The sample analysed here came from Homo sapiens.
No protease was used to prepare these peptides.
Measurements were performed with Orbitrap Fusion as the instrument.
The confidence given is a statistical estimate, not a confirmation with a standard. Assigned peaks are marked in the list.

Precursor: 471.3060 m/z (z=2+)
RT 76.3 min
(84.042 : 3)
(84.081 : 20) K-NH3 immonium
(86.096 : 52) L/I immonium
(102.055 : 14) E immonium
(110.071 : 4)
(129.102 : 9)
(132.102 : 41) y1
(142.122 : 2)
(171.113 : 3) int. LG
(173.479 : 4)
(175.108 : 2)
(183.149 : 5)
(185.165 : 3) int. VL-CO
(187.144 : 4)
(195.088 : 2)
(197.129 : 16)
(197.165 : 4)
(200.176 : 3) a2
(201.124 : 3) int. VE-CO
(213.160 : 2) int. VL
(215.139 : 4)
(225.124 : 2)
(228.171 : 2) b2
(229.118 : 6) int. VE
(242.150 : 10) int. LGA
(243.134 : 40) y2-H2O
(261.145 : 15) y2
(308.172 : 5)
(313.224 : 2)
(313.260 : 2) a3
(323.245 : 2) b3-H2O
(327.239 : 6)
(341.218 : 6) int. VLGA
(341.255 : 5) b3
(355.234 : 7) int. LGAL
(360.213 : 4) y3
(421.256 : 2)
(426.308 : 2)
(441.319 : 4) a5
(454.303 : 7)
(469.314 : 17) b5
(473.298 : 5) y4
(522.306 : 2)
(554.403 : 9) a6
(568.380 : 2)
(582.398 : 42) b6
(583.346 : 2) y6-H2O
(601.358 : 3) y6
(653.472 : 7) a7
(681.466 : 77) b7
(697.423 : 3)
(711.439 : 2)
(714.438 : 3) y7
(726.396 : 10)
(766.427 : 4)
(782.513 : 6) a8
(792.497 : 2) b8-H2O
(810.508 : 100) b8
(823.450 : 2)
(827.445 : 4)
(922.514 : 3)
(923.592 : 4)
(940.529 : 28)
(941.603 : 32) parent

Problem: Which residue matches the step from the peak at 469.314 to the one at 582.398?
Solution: Gap of 113.084 observed, consistent with residue mass 113.084 for leucine or isoleucine (L/I).

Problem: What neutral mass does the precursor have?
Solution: The m/z less the proton mass (1.00728), all multiplied by 2, is 940.597 Da.

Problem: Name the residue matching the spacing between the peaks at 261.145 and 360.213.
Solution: It works out to 99.068, which fits valine (V) (residue mass 99.068).

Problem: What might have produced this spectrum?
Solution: KVLGALVEL
Assignment confidence: confident
Other contenders: n/a